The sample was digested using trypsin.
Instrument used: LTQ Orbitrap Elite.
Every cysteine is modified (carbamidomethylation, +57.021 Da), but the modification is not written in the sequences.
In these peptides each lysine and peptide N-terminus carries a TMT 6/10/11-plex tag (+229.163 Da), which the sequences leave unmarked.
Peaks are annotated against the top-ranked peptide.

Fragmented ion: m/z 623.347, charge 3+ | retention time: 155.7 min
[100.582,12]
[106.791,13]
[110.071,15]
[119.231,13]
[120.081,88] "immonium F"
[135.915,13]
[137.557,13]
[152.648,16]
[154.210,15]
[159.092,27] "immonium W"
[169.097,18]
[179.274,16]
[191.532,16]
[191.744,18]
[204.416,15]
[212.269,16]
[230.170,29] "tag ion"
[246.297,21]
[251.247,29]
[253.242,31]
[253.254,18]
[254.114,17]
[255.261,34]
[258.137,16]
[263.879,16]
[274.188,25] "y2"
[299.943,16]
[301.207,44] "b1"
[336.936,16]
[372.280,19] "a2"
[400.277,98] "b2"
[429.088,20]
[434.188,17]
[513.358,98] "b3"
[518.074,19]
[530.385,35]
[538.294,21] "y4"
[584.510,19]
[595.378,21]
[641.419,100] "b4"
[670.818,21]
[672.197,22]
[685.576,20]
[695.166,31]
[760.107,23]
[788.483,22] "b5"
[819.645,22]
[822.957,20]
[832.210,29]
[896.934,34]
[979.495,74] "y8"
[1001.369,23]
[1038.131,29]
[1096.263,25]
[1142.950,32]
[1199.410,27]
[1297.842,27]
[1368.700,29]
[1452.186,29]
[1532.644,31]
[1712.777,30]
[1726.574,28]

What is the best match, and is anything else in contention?
AVLQFTPASWTYVR - almost certain, 99%

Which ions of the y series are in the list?
y2, y4 and y8.

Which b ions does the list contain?
b1, b2, b3, b4 and b5.